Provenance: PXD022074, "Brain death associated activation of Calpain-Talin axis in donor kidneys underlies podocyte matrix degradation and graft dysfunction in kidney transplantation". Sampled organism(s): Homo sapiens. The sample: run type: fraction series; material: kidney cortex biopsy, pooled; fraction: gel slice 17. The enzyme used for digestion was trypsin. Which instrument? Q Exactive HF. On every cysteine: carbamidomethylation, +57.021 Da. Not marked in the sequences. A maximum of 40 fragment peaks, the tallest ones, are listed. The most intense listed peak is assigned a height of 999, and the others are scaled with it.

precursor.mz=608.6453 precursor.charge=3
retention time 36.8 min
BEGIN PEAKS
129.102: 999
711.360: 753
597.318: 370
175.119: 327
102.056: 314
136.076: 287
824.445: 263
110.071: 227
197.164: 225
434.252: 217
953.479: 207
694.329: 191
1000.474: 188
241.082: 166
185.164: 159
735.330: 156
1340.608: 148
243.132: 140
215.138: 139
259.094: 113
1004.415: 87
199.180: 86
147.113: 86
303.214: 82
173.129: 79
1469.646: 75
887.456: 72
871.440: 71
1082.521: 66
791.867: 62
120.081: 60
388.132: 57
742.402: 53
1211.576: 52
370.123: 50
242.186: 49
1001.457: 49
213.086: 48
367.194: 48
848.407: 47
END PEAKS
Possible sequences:
  KIIEEEEEINYMKR, near certain
PTMs: none; Mass error: +0.3 ppm; Cleavages seen: 13 of 13; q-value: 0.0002; From protein: Iodotyrosine deiodinase 1 (IYD, Q6PHW0); Neutral mass: 1822.914 Da
Annotation:
E immonium: 102.056
Y immonium: 136.076
y1: 175.119
int. IE-CO: 215.138
int. EE-H2O: 241.082
b2: 242.186
int. IE: 243.132
int. EE: 259.094
y2: 303.214
int. EEE-H2O: 370.123
int. EEE: 388.132
y3: 434.252
y4: 597.318
y5-NH3: 694.329
y5: 711.360
y11++: 735.330
b6: 742.402
y12++: 791.867
y6: 824.445
y13++: 848.407
b7: 871.440
y7: 953.479
b8: 1000.474
y8: 1082.521
y9: 1211.576
y10: 1340.608
y11: 1469.646